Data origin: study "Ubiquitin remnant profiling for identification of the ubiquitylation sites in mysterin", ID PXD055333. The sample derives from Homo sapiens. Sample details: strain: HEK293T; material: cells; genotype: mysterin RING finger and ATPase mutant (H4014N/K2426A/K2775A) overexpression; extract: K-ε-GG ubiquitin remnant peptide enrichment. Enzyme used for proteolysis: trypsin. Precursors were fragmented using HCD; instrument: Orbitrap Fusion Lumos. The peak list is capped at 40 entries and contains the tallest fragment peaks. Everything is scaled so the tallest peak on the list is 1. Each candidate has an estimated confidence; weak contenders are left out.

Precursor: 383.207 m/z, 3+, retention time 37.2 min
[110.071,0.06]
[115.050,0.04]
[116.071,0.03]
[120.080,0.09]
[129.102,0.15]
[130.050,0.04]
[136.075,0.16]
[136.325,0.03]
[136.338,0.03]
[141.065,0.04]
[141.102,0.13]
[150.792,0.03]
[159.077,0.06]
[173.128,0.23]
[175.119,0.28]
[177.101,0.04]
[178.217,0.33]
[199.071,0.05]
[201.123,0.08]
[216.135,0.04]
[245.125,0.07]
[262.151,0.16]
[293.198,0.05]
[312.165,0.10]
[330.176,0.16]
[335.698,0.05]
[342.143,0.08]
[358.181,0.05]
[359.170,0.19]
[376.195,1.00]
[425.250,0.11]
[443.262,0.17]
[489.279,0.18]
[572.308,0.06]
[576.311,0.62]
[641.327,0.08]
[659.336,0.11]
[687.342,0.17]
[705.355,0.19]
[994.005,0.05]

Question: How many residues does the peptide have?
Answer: Peptide length = 9 residues.

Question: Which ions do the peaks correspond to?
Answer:
175.119 → y(1)
262.151 → y(2)
376.195 → y(3)
489.279 → y(4)
576.311 → y(5)
705.355 → y(6)
330.176 → b(2)
443.262 → b(3)
572.308 → b(4)
659.336 → b(5)
245.125 → y(2)-NH3
358.181 → y(3)-H2O
359.170 → y(3)-NH3
687.342 → y(6)-H2O
312.165 → b(2)-H2O
425.250 → b(3)-H2O
641.327 → b(5)-H2O
173.128 → internal-SL-CO
201.123 → internal-SL

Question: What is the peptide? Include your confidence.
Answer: K(gg)SLESINSR - 0.99

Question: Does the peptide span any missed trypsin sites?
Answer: No site was missed.

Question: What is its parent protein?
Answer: Large ribosomal subunit protein eL30 (RPL30, P62888), residues 9 to 17.